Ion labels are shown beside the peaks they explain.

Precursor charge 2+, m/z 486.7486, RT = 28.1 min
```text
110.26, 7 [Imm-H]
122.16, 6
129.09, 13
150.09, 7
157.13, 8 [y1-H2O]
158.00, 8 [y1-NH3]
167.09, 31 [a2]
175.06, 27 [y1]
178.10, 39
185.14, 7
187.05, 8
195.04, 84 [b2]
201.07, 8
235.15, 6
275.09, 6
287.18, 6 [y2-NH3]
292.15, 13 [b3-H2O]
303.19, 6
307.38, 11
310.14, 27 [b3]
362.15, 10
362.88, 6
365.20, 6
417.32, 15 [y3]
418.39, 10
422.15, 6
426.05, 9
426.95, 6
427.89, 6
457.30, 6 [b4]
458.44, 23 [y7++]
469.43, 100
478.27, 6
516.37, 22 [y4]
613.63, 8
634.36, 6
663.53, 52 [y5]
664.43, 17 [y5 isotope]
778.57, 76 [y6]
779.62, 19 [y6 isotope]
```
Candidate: GHDFVIER (0.99)
Source protein: GTP 3',8-cyclase (moaA, A0A2N9AQZ0)
Precursor neutral mass: 971.483 Da

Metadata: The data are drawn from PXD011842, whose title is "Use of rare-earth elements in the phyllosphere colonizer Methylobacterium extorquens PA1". Sample from Methylorubrum extorquens PA1. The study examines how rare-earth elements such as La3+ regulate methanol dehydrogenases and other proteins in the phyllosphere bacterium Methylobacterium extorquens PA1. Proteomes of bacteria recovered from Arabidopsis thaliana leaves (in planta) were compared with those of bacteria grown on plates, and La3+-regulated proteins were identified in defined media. Sample details: strain: PA1; material: bacterial cells. Cleaved with trypsin. Run on Orbitrap Fusion, fragmented with HCD. Expect fragment mass errors of up to 0.5 m/z.